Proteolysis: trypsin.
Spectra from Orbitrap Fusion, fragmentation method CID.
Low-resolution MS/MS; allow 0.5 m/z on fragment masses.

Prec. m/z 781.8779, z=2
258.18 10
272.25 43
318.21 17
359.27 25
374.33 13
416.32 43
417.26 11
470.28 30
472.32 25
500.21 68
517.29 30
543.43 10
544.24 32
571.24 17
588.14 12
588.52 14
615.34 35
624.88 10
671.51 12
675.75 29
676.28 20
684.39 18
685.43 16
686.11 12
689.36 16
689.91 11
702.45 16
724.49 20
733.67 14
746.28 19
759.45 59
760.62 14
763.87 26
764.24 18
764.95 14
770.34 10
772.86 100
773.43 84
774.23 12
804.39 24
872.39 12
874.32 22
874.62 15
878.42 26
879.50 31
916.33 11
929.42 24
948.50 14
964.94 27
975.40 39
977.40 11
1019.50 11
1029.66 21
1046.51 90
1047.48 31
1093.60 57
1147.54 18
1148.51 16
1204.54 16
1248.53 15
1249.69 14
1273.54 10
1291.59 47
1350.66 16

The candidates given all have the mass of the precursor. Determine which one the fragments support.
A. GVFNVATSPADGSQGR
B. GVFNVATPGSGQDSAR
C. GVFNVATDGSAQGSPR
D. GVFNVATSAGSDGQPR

C; GVFNVATDGSAQGSPR. How many b and y ions match? 7 for A, 6 for B, 19 for C and 8 for D.

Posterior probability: 0.99
Peak annotations: 772.86 (p-H2O++), 1046.51 (y11), 500.21 (b5-NH3), 759.45 (y8), 1291.59 (b14), 272.25 (y2), 416.32 (y4), 975.40 (y10), 615.34 (y6), 544.24 (y5), 1047.48 (y11 isotope), 517.29 (b5), 359.27 (y3), 804.39 (b8), 874.32 (y9), 684.39 (y7-H2O), 1147.54 (b12), 571.24 (b6-NH3), 689.36 (b7), 702.45 (y7), 1204.54 (b13), 1148.51 (b12 isotope), 948.50 (b10), 760.62 (y8 isotope), 588.52 (b6), 671.51 (b7-H2O), 1019.50 (b11), 417.26 (y4 isotope), 1273.54 (b14-H2O)